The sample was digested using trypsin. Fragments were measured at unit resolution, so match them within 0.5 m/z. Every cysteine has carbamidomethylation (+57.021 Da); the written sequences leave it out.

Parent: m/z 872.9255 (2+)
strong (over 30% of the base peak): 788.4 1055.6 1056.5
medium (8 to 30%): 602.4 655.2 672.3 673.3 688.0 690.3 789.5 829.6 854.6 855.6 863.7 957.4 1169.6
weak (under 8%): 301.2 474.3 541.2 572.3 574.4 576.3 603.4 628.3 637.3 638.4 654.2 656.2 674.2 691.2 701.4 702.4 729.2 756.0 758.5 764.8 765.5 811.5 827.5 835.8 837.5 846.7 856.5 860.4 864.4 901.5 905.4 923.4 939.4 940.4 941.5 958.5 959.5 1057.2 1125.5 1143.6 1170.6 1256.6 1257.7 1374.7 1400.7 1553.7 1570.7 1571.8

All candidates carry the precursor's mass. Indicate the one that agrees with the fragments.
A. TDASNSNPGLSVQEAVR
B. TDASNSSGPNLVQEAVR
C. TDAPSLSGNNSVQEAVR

Answer: A, TDASNSNPGLSVQEAVR.

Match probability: 0.99
Fragment matches: [(1055.6, "y10"), (1056.5, "y10 M+1"), (788.4, "y7"), (673.3, "b7-NH3"), (602.4, "y5"), (789.5, "y7 M+1"), (690.3, "b7"), (672.3, "b7-H2O"), (863.7, "prec-H2O++"), (1169.6, "y11"), (957.4, "b10"), (940.4, "b10-NH3"), (701.4, "y6"), (901.5, "y8"), (1170.6, "y11 M+1"), (1256.6, "y12"), (474.3, "y4"), (939.4, "b10-H2O"), (1257.7, "y12 M+1"), (1570.7, "b16"), (702.4, "y6 M+1"), (691.2, "b7 M+1"), (674.2, "b7-NH3 M+1"), (1553.7, "b16-NH3"), (1571.8, "b16 M+1"), (603.4, "y5 M+1"), (1400.7, "b14"), (1125.5, "b12-H2O"), (1143.6, "b12"), (576.3, "b6")]